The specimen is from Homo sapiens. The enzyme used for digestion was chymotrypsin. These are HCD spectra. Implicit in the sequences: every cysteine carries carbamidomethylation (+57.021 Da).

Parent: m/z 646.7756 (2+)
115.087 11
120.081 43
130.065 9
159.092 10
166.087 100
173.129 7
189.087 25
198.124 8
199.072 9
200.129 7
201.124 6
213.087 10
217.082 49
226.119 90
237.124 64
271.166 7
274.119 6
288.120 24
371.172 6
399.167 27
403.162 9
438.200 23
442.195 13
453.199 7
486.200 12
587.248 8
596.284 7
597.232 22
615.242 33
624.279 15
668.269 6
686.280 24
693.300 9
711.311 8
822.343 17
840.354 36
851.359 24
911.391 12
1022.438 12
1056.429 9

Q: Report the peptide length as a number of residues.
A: Peptide length = 11 residues.

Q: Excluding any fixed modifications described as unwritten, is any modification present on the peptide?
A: Negative.

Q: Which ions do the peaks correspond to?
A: 166.087 -> y1, 237.124 -> y2, 453.199 -> y4, 851.359 -> y7, 217.082 -> b2, 442.195 -> b4, 840.354 -> b7, 1056.429 -> b9, 199.072 -> b2-H2O, 822.343 -> b7-H2O, 189.087 -> a2, 198.124 -> internal-PQ-CO, 213.087 -> internal-PD, 226.119 -> internal-PQ, 274.119 -> internal-WS, 288.120 -> internal-SEA, 399.167 -> internal-PDW, 403.162 -> internal-WSE, 438.200 -> internal-PQPD, 486.200 -> internal-PDWS, 615.242 -> internal-PDWSE, 624.279 -> internal-PQPDW, 686.280 -> internal-PDWSEA, 711.311 -> internal-PQPDWS, 120.081 -> immonium F, 159.092 -> immonium W

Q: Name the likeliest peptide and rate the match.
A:
- SEPQPDWSEAF, 99%

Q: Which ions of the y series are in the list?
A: y1, y2, y4 and y7.

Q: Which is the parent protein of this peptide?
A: Monocyte differentiation antigen CD14 (CD14, P08571), residues 39 to 49.